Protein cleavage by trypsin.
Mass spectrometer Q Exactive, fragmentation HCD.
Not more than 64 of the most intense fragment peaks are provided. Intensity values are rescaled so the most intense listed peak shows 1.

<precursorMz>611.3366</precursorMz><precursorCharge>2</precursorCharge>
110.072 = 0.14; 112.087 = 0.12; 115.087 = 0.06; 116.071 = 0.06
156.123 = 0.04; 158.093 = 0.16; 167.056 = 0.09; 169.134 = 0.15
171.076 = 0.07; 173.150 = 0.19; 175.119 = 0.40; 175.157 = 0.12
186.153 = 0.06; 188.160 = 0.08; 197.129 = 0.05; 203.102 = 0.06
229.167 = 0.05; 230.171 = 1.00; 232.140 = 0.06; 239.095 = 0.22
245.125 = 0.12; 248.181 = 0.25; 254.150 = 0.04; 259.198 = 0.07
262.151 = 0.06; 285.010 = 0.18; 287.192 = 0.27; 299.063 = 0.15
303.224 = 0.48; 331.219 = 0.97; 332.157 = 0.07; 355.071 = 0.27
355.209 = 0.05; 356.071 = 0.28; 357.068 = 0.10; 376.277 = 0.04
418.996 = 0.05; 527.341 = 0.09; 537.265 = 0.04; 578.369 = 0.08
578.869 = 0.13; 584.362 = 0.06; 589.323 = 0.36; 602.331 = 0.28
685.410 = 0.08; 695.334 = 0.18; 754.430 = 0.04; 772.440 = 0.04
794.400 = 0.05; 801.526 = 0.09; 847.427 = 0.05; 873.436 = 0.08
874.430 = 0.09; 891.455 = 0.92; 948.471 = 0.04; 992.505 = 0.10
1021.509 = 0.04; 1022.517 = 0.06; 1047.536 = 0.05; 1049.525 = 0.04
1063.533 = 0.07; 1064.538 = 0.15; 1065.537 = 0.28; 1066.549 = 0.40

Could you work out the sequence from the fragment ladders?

The precursor m/z of 611.3366 at charge 2+ translates to a neutral mass of 1220.659 Da.

y ions read from the C-terminal end; the starting point is water plus a proton (19.018):
y1 175.119: +156.101 = R
y2 262.151: +87.032 = S
y 537.265: +275.114 = a mass that would fit F + Q
y 695.334: +158.069 = a mass that would fit A + S, or G + T
y 794.400: +99.066 = V
y 891.455: +97.055 = P
The gap from the last y ion to the whole peptide (MH+) is 330.21, which corresponds to T with the terminal +229.16

Take a proton (1.007) as the start and read the b series from the N-terminus:
b1 331.219: +330.212 = T with the terminal +229.16
b3 527.341: +196.122 = a mass that would fit P + V
b4 584.362: +57.021 = G
b5 685.410: +101.048 = T
b6 772.440: +87.030 = S

Given the precursor mass, the b ion at 772.440 and the y ion at 262.151 break bonds that are 188.08 apart: a mass that would fit S + T

Together the steps give [TMT6plex]-TPVGTS[188.08 Da]SR, with each open stretch written as its mass.

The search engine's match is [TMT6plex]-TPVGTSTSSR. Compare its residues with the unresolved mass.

Gap 188.08 -> TS (188.080)
Peptide mass: 1220.656 Da (calculated).

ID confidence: very high
Marked peaks: y1+ at 175.119 | y2+ at 262.151 | y5+ at 537.265 | y7+ at 695.334 | y8+ at 794.400 | y9+ at 891.455 | b1+ at 331.219 | b3+ at 527.341 | b4+ at 584.362 | b5+ at 685.410 | b6+ at 772.440 | y1-NH3+ at 158.093 | y2-NH3+ at 245.125 | y3-NH3+ at 332.157 | y9-NH3+ at 874.430 | b6-H2O+ at 754.430 | a1+ at 303.224 | precursor-H2O++ at 602.331 | int(PV-CO) at 169.134 | int(PV) at 197.129 | int(PVG) at 254.150 | imm(R-NH3) at 112.087 | cleaved tag at 230.171